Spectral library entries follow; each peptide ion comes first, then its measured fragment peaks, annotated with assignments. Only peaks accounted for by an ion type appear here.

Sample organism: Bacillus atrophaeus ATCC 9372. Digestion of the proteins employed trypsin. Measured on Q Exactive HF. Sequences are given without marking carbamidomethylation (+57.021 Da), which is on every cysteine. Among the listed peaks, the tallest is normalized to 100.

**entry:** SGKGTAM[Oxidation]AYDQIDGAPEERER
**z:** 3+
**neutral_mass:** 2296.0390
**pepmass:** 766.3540
"mz","RelativeIntensity","Ion"
"175.118","13","y1"
"186.123","24","int GK"
"230.634","8","y3^2"
"255.146","3","b3-H2O"
"273.155","12","b3"
"295.156","8","y4^2"
"312.166","8","b4-H2O"
"330.177","19","b4"
"399.690","6","y6-NH3^2"
"408.203","14","y6^2"
"413.213","8","b5-H2O"
"431.224","12","b5"
"472.233","100","y8^2"
"484.252","5","b6-H2O"
"502.261","9","b6"
"529.749","4","y9^2"
"585.294","5","b7-CH4SO"
"589.304","4","y4"
"641.807","9","y11-NH3^2"
"650.316","46","y11^2"
"707.834","10","y12^2"
"718.335","27","y19^3"
"720.332","5","b8"
"737.346","6","y20^3"
"737.676","13","y20^3 13C"
"745.021","49","precursor-CH4SO^3"
"760.351","21","precursor-H2O^3"
"760.684","36","precursor-NH3^3"
"789.364","20","y13^2"
"798.369","9","y6-NH3"
"815.404","10","y6"
"824.881","21","y14^2"
"866.398","22","y15-CH4SO^2"
"898.397","15","y15^2"
"901.917","29","y16-CH4SO^2"
"926.426","5","y8-NH3"
"933.917","21","y16^2"
"943.457","34","y8"
"980.954","68","y18-CH4SO^2"
"984.445","14","y17^2"
"998.423","10","b10"
"1003.947","7","y18-H2O^2"
"1012.951","68","y18^2"
"1041.451","7","y9-NH3"
"1058.481","4","y9"
"1290.592","7","b13-CH4SO"
"1354.588","10","b13"
//
ID confidence: 0.99